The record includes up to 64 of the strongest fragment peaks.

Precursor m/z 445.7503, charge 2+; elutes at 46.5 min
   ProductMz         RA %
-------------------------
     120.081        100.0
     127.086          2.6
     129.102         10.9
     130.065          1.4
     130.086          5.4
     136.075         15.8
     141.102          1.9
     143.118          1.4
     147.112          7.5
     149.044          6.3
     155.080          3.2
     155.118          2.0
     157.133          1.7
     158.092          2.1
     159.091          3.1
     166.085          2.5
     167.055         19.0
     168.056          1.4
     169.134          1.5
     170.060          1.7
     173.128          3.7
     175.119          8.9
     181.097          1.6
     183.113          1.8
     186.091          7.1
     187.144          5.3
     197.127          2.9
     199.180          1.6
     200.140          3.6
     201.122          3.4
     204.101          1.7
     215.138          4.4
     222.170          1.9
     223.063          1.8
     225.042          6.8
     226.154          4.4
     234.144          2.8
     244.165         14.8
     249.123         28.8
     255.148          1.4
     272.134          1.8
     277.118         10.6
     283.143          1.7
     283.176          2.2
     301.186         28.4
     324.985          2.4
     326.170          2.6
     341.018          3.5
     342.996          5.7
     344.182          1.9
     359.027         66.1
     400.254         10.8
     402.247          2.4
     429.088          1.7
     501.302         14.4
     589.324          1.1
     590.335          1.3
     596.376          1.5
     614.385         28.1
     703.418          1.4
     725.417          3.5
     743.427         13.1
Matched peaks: 120.081 immonium F, 127.086 int. GP-CO, 129.102 y1-H2O, 130.086 y1-NH3, 147.112 y1, 155.080 int. GP, 173.128 int. TV-CO, 183.113 int. TV-H2O, 187.144 int. IT-CO, 197.127 int. IT-H2O, 201.122 int. TV, 215.138 int. IT, 226.154 y2-H2O, 244.165 y2, 249.123 a2, 277.118 b2, 283.176 y3-H2O, 301.186 y3, 326.170 int. EIT-H2O, 344.182 int. EIT, 400.254 y4, 501.302 y5, 596.376 y6-H2O, 614.385 y6, 725.417 y7-H2O, 743.427 y7
Putative IDs:
1. FEITVGPK, probability 0.99
Mods: none
Chemical formula: C42H67N9O12
Calculated monoisotopic mass: 889.4909 Da
Mass error: -5.5 ppm
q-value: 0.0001
Protein: AP-3 complex subunit mu-2 (Ap3m2, Q8R2R9)
Position in protein: 291-298
Species: Mus musculus
Measured neutral mass: 889.486 Da

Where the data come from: Biological source: Mus musculus. Sample conditions: material: male germ cells; fraction: fraction 3. The peptides result from digestion with trypsin. How were the spectra acquired? On Q Exactive HF, using HCD.